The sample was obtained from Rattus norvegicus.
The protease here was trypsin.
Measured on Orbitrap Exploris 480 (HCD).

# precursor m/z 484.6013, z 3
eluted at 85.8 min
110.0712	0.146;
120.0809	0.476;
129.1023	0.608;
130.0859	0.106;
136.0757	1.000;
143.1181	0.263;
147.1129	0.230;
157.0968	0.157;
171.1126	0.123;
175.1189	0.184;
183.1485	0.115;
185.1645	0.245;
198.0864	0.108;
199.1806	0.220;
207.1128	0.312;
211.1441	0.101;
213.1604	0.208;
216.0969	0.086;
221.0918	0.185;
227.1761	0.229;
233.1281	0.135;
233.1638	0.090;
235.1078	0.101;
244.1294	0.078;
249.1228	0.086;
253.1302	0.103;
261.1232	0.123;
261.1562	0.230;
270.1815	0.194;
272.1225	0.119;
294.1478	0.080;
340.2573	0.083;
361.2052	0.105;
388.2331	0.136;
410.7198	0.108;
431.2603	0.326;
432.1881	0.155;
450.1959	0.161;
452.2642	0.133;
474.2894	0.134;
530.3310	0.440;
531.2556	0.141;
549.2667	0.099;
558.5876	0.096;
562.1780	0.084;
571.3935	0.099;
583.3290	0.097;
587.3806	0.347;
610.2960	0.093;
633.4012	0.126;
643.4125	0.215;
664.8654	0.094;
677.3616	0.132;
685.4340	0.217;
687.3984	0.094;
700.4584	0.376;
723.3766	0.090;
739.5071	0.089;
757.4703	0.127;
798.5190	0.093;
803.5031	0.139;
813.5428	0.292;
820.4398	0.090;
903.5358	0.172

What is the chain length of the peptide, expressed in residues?
13 residues long.

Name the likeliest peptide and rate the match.
SFNTVPYIVGINK (prob. 0.99)

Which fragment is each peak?
immonium Y (136.0757), y1-H2O (129.1023), immonium F (120.0809), y5 (530.3310), y4 (431.2603), a2 (207.1128), y2 (261.1562), y1 (147.1129), y6 (643.4125), y8 (903.5358), b4 (450.1959), b4-H2O (432.1881), b5-H2O (531.2556), y8++ (452.2642), y1-NH3 (130.0859), b2 (235.1078), b5 (549.2667), y2-NH3 (244.1294)
Likely co-fragmented peptide: GVILLIVDK, 2+, precursor 485.32. Ions: b2 (157.0968), b3 (270.1815), y3 (361.2052), y4 (474.2894), y5 (587.3806), y6 (700.4584), y7 (813.5428)